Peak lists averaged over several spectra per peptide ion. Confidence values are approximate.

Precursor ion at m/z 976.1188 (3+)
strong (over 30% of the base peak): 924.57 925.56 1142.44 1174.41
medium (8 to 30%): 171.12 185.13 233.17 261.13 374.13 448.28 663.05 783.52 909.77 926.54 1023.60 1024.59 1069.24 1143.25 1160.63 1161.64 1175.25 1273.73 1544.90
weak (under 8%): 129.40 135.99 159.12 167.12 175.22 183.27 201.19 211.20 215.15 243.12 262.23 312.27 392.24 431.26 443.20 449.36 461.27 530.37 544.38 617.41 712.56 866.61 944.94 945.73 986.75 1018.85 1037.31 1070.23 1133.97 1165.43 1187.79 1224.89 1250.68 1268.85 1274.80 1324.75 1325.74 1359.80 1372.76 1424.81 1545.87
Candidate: EMMSTPLTM[Oxidation]ASWGDVIHVPSYESVSR
Conf.: 98%
Other candidates: -
Modifications: oxidation on M9
Formula: C126H196N32O42S3
Share of listed intensity explained: 60%
Stretches of unproven order: E1-M2, P6-L7, T8-M9, S11-W12, G13-D14, P19-E22, S23-S25
Peak assignments: 159.12 [immonium W], 175.22 [y1], 233.17 [a2], 243.12 [b2-H2O], 261.13 [b2], 374.13 [b3-H2O], 392.24 [b3], 431.26 [y4-NH3], 448.28 [y4], 461.27 [b4-H2O], 783.52 [y21³⁺], 909.77 [y16²⁺], 924.57 [y8], 925.56 [y8 M+1], 944.94 [y17²⁺], 1023.60 [y9], 1024.59 [y9 M+1], 1069.24 [y19²⁺], 1160.63 [y10], 1161.64 [y10 M+1], 1174.41 [y21²⁺], 1224.89 [y22²⁺], 1273.73 [y11], 1274.80 [y11 M+1], 1372.76 [y12], 1544.90 [y14], 1545.87 [y14 M+1]

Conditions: The sample originates from Zea mays. The technique used to fragment the peptides was HCD. Fragment masses are of low resolution, good to about 0.5 m/z.